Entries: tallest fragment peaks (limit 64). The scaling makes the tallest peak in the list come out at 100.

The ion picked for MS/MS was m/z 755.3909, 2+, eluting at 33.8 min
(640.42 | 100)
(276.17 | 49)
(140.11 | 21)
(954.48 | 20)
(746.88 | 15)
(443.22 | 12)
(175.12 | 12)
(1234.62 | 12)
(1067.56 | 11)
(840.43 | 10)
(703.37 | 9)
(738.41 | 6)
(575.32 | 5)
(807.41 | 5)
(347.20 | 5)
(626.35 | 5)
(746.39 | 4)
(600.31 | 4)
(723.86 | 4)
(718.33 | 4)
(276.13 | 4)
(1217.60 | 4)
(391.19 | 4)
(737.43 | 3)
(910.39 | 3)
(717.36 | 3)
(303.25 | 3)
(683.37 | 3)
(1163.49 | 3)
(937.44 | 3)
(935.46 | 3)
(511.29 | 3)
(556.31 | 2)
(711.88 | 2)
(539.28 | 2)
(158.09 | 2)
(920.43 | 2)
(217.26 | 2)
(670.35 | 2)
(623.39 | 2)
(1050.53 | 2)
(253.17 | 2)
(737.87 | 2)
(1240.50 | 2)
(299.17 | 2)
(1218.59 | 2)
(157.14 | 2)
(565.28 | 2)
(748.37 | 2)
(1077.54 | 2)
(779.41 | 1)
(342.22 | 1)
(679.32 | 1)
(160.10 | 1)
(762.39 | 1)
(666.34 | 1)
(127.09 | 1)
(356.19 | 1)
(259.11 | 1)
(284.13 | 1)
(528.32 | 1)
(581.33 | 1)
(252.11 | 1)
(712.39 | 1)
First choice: SGNK[+56.0262]LNHQK[+56.0262]DTR
Confidence in the match: very likely
Modified residues: propionylation on K4 and propionylation on K9
Elemental formula: C62H104N22O22
Calculated mass: 1508.7696 Da
Precursor mass error: -1.5 ppm
Intensity explained: 51%
Cleavages seen: 11 of 11
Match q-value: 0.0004
Source protein: UAP56-interacting factor (FYTTD1, Q96QD9)
Protein positions: 176-187
Assigned peaks: y_1-NH3 at 158.09; y_1 at 175.12; int(NH) at 252.11; b_3 at 259.11; y_2 at 276.17; int(NK[+56.0262]) at 299.17; int(GNK[+56.0262]) at 356.19; y_3 at 391.19; b_4 at 443.22; a_5 at 528.32; b_5-NH3 at 539.28; b_5 at 556.31; int(HQK[+56.0262]D) at 565.28; y_4 at 575.32; y_9++ at 626.35; b_6 at 670.35; y_10++ at 683.37; y_5 at 703.37; y_11++ at 711.88; prec-H2O++ at 746.39; prec-NH3++ at 746.88; b_7 at 807.41; y_6 at 840.43; b_8 at 935.46; y_7-NH3 at 937.44; y_7 at 954.48; y_8-NH3 at 1050.53; y_8 at 1067.56; b_10-NH3 at 1217.60; b_10 at 1234.62

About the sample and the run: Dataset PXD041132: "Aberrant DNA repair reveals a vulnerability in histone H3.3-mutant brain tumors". The sample derives from Homo sapiens. Experimental condition: strain: U2OS; material: cells (histone gel bands from total extract). The digest was prepared with trypsin. MS instrument: Q Exactive HF | fragmentation: HCD.